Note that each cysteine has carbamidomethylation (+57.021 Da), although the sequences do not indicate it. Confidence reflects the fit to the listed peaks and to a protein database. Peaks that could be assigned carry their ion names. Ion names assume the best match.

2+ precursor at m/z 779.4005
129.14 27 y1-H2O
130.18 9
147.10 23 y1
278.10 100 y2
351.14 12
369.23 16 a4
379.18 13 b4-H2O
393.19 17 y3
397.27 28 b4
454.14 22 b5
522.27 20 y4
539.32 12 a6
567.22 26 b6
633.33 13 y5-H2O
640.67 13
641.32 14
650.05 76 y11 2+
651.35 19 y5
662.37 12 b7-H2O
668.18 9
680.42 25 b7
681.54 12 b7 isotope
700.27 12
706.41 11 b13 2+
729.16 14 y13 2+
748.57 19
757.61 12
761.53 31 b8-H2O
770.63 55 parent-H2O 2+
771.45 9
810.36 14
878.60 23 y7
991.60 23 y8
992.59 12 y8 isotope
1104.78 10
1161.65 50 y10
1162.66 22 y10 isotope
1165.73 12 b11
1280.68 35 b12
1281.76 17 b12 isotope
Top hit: TGTHGLLVKQ[Deamidated]EDMK
Match confidence: 98%
Calculated mass: 1556.7868 Da | Mass error: -0.3 ppm | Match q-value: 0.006 | Protein match: Alpha-2-macroglobulin (A2M, P01023) | Taxon: Homo sapiens | Stretches of unproven order: G2-T3, V8-K9

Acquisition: The sample comes from Homo sapiens. Proteolytic enzyme: trypsin. The data come from Orbitrap Fusion. Fragments were measured at unit resolution, so match them within 0.5 m/z.